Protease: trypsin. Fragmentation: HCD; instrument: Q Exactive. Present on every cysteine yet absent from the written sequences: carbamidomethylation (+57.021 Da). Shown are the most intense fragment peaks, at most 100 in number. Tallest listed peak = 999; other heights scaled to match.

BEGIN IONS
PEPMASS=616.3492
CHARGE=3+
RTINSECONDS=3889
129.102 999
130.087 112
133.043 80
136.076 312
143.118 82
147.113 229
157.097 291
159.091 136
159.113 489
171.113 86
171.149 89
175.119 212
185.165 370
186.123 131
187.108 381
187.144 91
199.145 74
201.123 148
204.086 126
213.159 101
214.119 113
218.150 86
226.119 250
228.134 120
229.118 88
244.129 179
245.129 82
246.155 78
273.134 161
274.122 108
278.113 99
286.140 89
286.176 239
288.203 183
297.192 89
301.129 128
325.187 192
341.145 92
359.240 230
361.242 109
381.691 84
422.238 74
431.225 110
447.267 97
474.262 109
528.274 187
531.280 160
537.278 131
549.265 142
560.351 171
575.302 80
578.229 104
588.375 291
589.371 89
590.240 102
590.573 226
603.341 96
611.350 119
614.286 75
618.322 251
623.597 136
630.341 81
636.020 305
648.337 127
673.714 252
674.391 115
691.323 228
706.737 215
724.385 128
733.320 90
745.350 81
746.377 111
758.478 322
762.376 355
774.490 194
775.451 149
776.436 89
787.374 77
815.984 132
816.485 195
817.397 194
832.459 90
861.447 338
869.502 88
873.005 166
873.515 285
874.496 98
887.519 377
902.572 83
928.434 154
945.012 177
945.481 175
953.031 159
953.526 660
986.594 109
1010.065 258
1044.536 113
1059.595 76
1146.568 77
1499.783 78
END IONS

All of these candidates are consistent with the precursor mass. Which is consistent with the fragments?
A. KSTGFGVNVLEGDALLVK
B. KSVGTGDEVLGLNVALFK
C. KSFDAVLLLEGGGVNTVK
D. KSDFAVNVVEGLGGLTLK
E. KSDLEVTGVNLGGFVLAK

(D)
The number of matched b and y ions is 2 for A, 1 for B, 6 for C, 14 for D and 2 for E.

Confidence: 0.99
Peak identities:
129.102 → y1-H2O
887.519 → y9
762.376 → b7
861.447 → b8
758.478 → y8
588.375 → y6
286.176 → y6-NH3++
147.113 → y1
549.265 → b5
648.337 → b6
130.087 → y1-NH3
431.225 → b8++
986.594 → y10
361.242 → y3
869.502 → y9-H2O
381.691 → b7++
630.341 → b12++
745.350 → b7-NH3
1146.568 → b11